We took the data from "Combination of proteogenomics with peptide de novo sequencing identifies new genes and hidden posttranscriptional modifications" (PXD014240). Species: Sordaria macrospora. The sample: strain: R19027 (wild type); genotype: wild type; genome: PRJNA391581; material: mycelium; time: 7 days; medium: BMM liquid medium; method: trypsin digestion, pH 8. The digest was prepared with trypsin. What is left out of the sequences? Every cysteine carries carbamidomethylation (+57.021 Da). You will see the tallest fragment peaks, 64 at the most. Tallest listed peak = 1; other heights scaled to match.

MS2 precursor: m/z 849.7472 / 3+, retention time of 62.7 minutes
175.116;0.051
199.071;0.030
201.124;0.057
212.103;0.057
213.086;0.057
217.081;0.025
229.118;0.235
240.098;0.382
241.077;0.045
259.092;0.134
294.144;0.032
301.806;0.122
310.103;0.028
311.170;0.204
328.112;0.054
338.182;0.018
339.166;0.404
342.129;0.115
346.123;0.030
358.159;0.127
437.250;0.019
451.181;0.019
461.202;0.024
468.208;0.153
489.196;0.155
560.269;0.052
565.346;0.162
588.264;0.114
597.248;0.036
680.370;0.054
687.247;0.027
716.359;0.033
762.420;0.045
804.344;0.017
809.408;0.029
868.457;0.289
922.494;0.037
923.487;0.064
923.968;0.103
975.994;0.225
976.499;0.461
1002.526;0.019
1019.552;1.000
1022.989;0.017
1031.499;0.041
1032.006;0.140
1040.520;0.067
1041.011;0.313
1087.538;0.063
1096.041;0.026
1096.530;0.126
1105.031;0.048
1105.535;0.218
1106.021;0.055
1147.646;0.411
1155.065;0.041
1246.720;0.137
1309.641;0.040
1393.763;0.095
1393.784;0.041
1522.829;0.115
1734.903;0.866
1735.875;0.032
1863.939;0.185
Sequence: [-17.0265]-QQVEESEPDEFVKPLEDKVYR
Match confidence: almost certain
Next best: none
Mods: cyclisation to pyroglutamate on the N-terminus | Chemical formula: C113H171N27O40 | Calculated monoisotopic mass: 2546.2177 Da | Stretches of unproven order: Q1-Q2, P8-D9
What each peak is:
175.116: y1 +R
338.182: y2 +Y
437.250: y3 +V
565.346: y4 +K
680.370: y5 +D
809.408: y6 +E
922.494: y7 +L
1019.552: y8 +P
1147.646: y9 +K
1246.720: y10 +V
1393.784: y11 +F
1522.829: y12 +E
1734.903: y14 +PD
1863.939: y15 +E
975.994: y16++ +S
1040.520: y17++ +E
1105.031: y18++ +E
240.098: b2 +[-17.0265]-QQ
339.166: b3 +V
468.208: b4 +E
597.248: b5 +E
1105.535: b19++
1002.526: y8-NH3
923.968: y15-NH3++
1031.499: y17-H2O++
1032.006: y17-NH3++
1096.041: y18-H2O++
451.181: b4-NH3
1096.530: b19-H2O++
212.103: a2
311.170: a3
199.071: int ES-H2O
201.124: int VE-CO
213.086: int PD
217.081: int ES
229.118: int VE
259.092: int EE
328.112: int EES-H2O
342.129: int EPD
346.123: int EES
358.159: int VEE
489.196: int PDEF
588.264: int PDEFV
716.359: int PDEFVK
976.499: y16++ iso1